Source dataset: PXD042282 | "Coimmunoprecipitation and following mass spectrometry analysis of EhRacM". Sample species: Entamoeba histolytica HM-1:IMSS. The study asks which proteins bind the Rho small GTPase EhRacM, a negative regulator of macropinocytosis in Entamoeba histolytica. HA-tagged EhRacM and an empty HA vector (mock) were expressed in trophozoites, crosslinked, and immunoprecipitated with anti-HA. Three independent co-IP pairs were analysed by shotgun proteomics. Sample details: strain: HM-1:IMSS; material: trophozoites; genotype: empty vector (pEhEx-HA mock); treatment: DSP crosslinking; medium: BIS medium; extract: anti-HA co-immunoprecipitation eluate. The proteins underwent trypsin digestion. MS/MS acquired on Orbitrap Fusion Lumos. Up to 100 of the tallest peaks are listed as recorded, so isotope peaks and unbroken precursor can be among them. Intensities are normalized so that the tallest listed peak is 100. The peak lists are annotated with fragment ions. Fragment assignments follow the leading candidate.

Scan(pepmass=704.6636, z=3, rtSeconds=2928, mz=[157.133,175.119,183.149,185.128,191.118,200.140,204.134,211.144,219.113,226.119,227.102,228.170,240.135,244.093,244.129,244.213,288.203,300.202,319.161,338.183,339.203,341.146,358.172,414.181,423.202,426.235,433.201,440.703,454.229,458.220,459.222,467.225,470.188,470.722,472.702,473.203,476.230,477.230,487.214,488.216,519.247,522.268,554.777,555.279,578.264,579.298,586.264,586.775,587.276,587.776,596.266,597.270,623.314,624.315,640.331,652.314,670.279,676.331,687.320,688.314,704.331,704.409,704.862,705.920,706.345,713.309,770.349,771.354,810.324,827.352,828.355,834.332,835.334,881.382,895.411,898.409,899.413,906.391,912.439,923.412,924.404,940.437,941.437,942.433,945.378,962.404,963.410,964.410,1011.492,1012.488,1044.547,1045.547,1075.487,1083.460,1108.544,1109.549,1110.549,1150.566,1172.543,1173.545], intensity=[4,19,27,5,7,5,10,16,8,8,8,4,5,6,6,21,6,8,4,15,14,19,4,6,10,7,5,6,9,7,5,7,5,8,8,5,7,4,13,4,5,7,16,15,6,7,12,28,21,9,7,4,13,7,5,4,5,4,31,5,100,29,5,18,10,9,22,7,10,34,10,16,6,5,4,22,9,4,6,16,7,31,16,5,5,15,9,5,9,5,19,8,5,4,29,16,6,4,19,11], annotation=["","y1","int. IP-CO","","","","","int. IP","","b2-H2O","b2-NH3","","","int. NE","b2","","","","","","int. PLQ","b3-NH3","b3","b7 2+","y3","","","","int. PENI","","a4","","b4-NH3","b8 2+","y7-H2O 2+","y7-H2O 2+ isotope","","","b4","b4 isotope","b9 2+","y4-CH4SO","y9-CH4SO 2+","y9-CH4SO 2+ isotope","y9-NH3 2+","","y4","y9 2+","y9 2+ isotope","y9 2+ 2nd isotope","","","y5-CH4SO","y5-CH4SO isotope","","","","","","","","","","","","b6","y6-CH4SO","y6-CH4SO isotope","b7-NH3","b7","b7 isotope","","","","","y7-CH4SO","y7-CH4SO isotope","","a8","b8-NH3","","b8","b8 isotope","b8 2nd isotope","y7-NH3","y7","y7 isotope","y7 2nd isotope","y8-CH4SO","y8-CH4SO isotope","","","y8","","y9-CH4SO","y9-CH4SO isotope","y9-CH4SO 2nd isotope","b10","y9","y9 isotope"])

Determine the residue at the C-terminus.
Arginine, i.e. R.

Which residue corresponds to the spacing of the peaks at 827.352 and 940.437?
Spacing 113.085 -> leucine or isoleucine (L/I), residue mass 113.084.

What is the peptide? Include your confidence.
- DKNEPENIPLQM(+15.99)TYTM(+15.99)R - 99%

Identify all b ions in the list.
b2, b3, b4, b6, b7, b8, b9 and b10.